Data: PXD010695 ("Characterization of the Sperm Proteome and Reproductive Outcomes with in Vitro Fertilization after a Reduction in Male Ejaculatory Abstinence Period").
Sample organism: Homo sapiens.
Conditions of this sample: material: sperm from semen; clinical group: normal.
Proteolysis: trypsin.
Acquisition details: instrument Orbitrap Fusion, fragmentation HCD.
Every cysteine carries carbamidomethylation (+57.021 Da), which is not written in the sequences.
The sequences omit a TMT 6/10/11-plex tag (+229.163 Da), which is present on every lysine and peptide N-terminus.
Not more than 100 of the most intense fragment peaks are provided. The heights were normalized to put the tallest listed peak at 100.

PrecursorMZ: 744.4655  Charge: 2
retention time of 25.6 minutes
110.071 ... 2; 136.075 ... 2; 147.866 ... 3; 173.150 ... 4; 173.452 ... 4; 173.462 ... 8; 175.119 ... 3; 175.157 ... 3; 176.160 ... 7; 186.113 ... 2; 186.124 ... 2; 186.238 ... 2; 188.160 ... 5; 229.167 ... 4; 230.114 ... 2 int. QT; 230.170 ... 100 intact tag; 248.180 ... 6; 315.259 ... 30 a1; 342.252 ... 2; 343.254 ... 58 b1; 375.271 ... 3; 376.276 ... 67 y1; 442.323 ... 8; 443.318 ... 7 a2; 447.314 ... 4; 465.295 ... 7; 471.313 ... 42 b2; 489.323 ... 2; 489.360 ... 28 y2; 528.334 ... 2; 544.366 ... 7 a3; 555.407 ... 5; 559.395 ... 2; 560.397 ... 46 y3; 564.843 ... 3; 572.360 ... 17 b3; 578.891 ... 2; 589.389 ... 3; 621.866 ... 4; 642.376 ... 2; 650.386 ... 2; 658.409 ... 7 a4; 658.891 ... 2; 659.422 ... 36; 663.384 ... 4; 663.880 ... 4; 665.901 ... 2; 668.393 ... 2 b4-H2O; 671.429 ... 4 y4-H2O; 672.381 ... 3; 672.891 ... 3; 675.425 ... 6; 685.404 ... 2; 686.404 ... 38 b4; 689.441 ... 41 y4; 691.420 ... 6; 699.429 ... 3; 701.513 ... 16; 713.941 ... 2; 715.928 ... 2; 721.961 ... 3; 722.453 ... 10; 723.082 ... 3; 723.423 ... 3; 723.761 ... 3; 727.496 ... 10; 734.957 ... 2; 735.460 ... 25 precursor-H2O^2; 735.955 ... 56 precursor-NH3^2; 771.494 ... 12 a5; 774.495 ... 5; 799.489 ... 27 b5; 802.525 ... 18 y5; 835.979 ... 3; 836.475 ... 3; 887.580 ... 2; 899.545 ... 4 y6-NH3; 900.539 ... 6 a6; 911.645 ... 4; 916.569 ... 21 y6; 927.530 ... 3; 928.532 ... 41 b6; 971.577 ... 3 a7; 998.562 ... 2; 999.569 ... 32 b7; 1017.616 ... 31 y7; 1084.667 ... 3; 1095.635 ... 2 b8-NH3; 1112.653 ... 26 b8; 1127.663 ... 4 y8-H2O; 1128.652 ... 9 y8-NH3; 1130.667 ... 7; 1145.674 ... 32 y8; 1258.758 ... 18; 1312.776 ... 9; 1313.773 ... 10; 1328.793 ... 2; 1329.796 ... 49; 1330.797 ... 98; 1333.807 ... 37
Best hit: LQTNIEALK
Match confidence: firm
PTMs: only the fixed ones; Theoretical neutral mass: 1486.9125 Da; Error: +2.7 ppm; Matched intensity: 64%; Bond coverage: 8 of 8; Protein: Myoferlin (MYOF, Q9NZM1); Residues: 667-675; Protein's organism: Homo sapiens; Precursor neutral mass: 1486.916 Da